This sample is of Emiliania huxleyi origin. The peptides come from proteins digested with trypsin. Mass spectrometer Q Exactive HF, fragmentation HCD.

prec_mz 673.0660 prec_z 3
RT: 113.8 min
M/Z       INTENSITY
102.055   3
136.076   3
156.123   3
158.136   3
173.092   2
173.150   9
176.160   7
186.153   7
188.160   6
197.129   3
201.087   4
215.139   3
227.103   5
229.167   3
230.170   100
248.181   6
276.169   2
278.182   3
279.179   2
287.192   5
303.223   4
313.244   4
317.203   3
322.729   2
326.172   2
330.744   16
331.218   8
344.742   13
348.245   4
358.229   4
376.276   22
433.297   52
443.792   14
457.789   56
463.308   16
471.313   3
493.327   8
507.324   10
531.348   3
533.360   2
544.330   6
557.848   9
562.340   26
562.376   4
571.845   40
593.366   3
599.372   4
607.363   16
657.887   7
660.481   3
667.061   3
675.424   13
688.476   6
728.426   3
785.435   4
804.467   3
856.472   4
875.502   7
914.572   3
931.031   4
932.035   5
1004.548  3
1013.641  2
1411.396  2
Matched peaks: 376.276 -> y1 +K(tmt); 433.297 -> y2 +G; 562.340 -> y3 +E; 675.424 -> y4 +L; 804.467 -> y5 +E; 875.502 -> y6 +A; 1004.548 -> y7 +E; 331.218 -> b1 +(tmt)-T; 688.476 -> b2 +K(tmt); 344.742 -> b2++; 914.572 -> b4 +PE; 457.789 -> b4++; 1013.641 -> b5 +V; 507.324 -> b5++; 571.845 -> b6++ +E; 607.363 -> b7++ +A; 728.426 -> b9++ +EL; 544.330 -> y3-H2O; 303.223 -> a1; 660.481 -> a2; 667.061 -> parent-H2O+++; 173.092 -> int EA-CO; 201.087 -> int EA; 227.103 -> int PE; 326.172 -> int PEV; 102.055 -> Imm-E; 230.170 -> tag ion
Top hit: (tmt)-TK(tmt)PEVEAELEGK(tmt), very high
Formula: C81[13C]12H156N17[15N]3O28 | Theoretical neutral mass: 2016.1712 Da | Share of listed intensity explained: 68% | Bonds covered: 10 of 11 | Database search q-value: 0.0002 | Neutral mass: 2016.176 Da | Order not shown by the fragments: P3-E4